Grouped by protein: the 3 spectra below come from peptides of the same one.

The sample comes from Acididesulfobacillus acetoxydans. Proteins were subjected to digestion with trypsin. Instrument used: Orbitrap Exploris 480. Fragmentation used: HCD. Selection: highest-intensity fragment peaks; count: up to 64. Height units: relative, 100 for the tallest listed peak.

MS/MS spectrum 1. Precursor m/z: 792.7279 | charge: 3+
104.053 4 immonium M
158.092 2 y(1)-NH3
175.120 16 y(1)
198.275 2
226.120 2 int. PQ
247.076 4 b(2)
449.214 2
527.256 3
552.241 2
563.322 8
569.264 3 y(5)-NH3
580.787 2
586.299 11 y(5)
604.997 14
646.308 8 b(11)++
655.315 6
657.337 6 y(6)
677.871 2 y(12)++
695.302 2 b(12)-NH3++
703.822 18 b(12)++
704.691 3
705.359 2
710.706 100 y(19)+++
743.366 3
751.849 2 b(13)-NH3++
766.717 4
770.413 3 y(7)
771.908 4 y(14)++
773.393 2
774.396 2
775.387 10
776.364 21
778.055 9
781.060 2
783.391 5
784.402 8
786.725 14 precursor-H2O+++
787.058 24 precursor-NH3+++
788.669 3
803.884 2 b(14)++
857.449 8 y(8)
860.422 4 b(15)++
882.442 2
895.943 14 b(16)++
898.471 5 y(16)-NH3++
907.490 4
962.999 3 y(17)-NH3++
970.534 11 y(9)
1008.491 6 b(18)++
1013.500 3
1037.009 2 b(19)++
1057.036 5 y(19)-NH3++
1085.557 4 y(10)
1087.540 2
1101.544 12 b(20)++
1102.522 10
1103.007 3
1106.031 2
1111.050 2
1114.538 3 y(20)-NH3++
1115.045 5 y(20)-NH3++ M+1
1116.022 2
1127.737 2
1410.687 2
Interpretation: MDSTENRSTIRDISLAPQGER
Match probability: 0.99

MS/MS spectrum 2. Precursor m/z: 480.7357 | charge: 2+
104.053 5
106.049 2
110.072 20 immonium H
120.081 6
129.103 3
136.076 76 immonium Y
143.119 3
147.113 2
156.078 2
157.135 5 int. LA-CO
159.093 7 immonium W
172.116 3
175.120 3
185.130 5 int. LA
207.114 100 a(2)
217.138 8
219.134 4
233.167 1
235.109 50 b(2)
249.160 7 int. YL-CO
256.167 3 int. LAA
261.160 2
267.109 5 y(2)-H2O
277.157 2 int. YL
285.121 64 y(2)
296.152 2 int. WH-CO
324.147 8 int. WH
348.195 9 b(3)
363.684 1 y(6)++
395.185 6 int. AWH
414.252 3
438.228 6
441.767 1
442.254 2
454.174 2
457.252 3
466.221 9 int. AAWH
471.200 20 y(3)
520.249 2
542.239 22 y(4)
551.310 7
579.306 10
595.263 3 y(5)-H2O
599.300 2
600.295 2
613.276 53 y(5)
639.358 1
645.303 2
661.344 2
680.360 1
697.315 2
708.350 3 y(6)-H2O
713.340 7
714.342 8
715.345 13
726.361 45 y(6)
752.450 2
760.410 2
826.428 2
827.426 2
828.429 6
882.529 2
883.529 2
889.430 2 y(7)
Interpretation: AYLAAWHE
Match probability: 0.99

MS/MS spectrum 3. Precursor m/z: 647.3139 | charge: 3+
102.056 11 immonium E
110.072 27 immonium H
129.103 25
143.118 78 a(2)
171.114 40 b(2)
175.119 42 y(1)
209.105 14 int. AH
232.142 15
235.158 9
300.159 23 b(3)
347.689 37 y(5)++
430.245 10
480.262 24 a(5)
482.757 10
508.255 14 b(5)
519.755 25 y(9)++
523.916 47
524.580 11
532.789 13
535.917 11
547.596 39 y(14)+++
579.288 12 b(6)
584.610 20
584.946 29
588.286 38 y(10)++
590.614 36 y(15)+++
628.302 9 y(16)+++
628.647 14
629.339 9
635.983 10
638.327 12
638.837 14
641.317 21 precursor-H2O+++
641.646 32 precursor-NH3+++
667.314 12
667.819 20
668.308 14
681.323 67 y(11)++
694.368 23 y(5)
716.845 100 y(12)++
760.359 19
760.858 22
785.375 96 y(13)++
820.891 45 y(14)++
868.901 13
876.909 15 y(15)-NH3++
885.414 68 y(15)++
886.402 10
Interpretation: GIEAHAWHGATDAEYRR
Match probability: 0.99

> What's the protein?
Adenosylhomocysteinase (ahcY, A0A8S0W2Z2).

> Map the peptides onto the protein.
MDSTENRSTIRDISLAPQGER (6-26), GIEAHAWHGATDAEYRR (102-118), AYLAAWHE (418-425).

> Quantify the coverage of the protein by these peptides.
covered=46; length=425 residues; coverage=11%